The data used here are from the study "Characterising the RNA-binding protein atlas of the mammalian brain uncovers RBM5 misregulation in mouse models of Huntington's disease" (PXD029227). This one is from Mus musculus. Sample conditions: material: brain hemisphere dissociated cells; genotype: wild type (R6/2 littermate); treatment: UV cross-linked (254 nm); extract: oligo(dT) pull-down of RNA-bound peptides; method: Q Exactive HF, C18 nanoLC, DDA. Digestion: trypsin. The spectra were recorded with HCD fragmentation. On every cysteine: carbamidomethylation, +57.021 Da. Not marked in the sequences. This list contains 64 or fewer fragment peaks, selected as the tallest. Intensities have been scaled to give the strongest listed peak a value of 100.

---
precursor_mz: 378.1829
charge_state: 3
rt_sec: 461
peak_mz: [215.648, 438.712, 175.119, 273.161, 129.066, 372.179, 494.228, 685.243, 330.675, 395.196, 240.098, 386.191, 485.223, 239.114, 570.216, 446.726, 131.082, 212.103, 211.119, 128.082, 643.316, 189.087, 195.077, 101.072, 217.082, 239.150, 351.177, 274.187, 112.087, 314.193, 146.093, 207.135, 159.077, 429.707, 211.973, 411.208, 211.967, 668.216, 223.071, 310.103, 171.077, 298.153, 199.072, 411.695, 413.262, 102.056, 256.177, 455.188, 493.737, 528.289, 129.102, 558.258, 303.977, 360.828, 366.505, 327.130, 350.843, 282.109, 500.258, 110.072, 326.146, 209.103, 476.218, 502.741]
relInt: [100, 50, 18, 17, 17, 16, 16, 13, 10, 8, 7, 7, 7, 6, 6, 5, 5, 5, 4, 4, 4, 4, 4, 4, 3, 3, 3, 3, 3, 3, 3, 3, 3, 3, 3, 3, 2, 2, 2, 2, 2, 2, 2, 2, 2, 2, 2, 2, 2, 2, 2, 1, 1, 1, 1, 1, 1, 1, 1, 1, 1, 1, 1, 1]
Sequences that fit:
1) QQSEDDVRR (0.99)
Modifications: none; Elemental formula: C43H73N17O19; Calculated mass: 1131.5269 Da; Precursor error: +0.0 ppm; Intensity explained: 75%; Cleavages seen: 7 of 8; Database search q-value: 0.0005; Protein: CUGBP Elav-like family member 4 (Celf4, Q7TSY6); Order taken from the database: V7-R8
Assigned peaks:
* 175.119 = y1
* 215.648 = y3++
* 273.161 = y4++
* 330.675 = y5++
* 395.196 = y6++
* 438.712 = y7++
* 502.741 = y8++
* 314.193 = y2-NH3
* 413.262 = y3-NH3
* 207.135 = y3-NH3++
* 528.289 = y4-NH3
* 643.316 = y5-NH3
* 386.191 = y6-H2O++
* 429.707 = y7-H2O++
* 493.737 = y8-H2O++
* 494.228 = y8-NH3++
* 239.114 = b2-H2O
* 240.098 = b2-NH3
* 326.146 = b3-H2O
* 327.130 = b3-NH3
* 455.188 = b4-H2O
* 570.216 = b5-H2O
* 685.243 = b6-H2O
* 101.072 = a1
* 372.179 = precursor-H2O+++
* 189.087 = internal SE-CO
* 199.072 = internal SE-H2O
* 217.082 = internal SE
* 256.177 = internal VR
* 102.056 = imm E
* 112.087 = imm R-NH3